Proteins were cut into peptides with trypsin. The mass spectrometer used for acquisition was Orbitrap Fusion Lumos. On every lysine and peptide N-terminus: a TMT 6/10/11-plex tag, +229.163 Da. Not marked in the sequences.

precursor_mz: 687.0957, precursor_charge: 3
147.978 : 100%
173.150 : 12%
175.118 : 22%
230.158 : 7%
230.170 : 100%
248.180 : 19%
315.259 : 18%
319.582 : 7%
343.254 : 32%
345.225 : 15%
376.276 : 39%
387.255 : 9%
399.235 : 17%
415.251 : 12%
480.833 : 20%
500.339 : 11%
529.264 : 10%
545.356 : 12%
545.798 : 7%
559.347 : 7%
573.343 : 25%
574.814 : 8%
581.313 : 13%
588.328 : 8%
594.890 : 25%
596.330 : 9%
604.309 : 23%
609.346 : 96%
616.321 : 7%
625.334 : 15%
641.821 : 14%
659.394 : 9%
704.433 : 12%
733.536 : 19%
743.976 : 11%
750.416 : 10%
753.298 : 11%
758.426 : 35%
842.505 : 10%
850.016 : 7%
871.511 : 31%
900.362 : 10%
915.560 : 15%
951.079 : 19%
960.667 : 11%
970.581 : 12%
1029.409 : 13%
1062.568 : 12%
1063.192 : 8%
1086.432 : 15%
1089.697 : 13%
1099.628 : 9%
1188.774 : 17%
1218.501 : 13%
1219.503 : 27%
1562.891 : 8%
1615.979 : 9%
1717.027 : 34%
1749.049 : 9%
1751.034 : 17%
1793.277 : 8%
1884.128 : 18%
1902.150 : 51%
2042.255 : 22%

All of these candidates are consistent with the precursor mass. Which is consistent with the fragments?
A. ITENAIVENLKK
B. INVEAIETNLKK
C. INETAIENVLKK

Final answer: A, ITENAIVENLKK. Number of matched b and y ions: 18 for A, 8 for B and 9 for C.

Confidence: 99%
Ion assignments: intact tag 230.170, a1 315.259, b1 343.254, y1 376.276, y4++ 480.833, y5++ 545.356, b3 573.343, y6++ 594.890, y2 733.536, y9++ 743.976, b5 758.426, b11++ 842.505, y11-H2O++ 850.016, b6 871.511, y4 960.667, b7 970.581, y5 1089.697, b8 1099.628, y6 1188.774, y10 1615.979, y11 1717.027